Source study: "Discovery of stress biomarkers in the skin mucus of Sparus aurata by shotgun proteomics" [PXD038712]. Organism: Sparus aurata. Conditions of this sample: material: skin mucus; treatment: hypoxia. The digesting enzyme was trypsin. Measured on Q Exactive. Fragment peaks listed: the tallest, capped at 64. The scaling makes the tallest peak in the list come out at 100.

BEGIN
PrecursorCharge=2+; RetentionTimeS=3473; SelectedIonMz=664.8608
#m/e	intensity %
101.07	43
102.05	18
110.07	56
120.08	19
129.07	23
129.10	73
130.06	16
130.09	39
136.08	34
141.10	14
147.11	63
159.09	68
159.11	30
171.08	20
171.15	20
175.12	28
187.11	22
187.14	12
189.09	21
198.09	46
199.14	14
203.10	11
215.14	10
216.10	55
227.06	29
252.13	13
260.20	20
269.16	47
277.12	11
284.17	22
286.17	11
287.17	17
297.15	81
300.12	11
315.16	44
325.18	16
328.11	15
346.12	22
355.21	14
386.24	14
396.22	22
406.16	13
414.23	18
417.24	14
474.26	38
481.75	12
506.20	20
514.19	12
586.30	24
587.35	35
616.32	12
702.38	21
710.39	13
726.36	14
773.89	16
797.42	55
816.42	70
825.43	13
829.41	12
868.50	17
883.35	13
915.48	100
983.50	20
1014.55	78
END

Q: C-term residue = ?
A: K, that is, lysine.

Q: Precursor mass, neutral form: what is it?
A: The neutral mass is 1327.707 Da, from (m/z − 1.00728) × 2.

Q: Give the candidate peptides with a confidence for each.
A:
1) GASVVVNDLGGNVK - high

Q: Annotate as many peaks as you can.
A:
- 915.48: y9
- 297.15: b4-H2O
- 1014.55: y10
- 129.10: y1-H2O
- 816.42: y8
- 147.11: y1
- 216.10: b3
- 198.09: b3-H2O
- 315.16: b4
- 101.07: a2
- 130.09: y1-NH3
- 474.26: y5
- 587.35: y6
- 159.11: int. SV-CO
- 129.07: b2
- 187.11: int. SV
- 396.22: b5-H2O
- 702.38: y7
- 171.15: int. VV-CO
- 414.23: b5
- 287.17: a4
- 417.24: y4
- 386.24: a5
- 199.14: int. VV
- 286.17: int. SVV

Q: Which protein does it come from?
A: Peroxisomal multifunctional enzyme type 2 (HSD17B4, A0A671UV56), residues 31 to 44.

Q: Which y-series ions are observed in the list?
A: y1, y4, y5, y6, y7, y8, y9 and y10.

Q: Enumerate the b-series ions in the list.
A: b2, b3, b4 and b5.

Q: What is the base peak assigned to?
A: m/z: 915.48 | Ion: y9 | Description: the last 9 residues (VNDLGGNVK), charge 1+